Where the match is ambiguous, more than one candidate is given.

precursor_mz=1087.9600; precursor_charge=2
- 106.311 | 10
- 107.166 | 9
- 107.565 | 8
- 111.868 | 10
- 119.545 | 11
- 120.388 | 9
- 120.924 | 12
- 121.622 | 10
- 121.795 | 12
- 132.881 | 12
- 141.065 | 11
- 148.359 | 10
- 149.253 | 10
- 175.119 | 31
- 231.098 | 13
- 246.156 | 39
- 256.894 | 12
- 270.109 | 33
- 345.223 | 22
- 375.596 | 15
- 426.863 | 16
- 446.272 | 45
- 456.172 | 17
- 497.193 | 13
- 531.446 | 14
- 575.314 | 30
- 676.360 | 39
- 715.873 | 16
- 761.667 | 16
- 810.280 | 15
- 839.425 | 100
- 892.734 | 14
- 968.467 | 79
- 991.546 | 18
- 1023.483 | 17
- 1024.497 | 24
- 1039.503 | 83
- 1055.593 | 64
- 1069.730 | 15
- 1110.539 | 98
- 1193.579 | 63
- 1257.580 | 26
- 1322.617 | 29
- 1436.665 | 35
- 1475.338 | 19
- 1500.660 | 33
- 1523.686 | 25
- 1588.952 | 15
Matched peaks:
- b2-18, 141.065
- y1, 175.119
- TE internal, 231.098
- y2, 246.156
- b3-18, 270.109
- y3, 345.223
- y4, 446.272
- b5-18, 456.172
- y5, 575.314
- y6, 676.360
- y7, 839.425
- y8, 968.467
- y9, 1039.503
- y10, 1110.539
- y11-64, 1193.579
- y11, 1257.580
- y12-64, 1322.617
- y13-64, 1436.665
- y13, 1500.660
- y14-64, 1523.686
What it could be:
* GTEADNSNEM(ox)AAEYTETVAR | near certain
Molecular formula: C86H135N25O39S | Calculated monoisotopic mass: 2173.9070 Da | Share of listed intensity explained: 67% | Backbone bonds with an ion: 12 of 19 | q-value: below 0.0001 | Taxon: Prevotella intermedia | Residues the ladder does not order: G1-S7, N8-E9

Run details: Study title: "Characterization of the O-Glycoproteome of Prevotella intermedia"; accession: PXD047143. The sample under study is from Prevotella intermedia ATCC 25611 = DSM 20706. Sample details: strain: ATCC 25611. Digestion protease: trypsin. Spectrometer: Orbitrap Fusion Lumos.